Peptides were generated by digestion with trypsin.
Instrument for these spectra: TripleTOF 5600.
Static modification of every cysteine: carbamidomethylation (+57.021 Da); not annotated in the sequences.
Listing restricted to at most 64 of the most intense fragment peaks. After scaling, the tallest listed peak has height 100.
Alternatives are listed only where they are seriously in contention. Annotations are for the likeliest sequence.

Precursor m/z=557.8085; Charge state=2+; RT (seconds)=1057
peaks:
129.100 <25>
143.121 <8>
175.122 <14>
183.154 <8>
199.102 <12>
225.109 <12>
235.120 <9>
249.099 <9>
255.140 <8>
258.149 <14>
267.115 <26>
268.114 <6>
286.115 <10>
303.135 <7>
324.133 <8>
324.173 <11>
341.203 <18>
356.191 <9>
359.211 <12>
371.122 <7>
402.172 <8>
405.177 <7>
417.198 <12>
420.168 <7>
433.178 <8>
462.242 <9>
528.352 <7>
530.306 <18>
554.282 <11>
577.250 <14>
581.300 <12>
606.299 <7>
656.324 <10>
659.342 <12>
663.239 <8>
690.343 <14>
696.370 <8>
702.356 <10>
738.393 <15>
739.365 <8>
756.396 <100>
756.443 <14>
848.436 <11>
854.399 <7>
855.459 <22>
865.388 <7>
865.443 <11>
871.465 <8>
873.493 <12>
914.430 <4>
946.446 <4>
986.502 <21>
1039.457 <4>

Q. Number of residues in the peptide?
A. 10 residues long.

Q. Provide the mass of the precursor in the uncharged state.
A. 1113.602 Da, the result of (m/z minus 1.00728) times 2.

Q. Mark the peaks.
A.
- y5, 530.306
- y6, 659.342
- y7, 756.396
- y8, 855.459
- y9, 986.502
- b3, 359.211
- y7-18, 738.393
- y7-17, 739.365
- b3-18, 341.203
- b9-17^2+, 462.242
- int. GGQL, 356.191

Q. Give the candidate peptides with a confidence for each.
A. {"KMVPEGGQLR": 0.99}

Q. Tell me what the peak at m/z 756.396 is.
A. You are looking at y7 at m/z 756.396, which corresponds to the last 7 residues (PEGGQLR), charge 1+.

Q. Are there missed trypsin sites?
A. 1 left uncut: after K1.

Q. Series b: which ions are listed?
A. b3.

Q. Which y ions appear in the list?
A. y5, y6, y7, y8 and y9.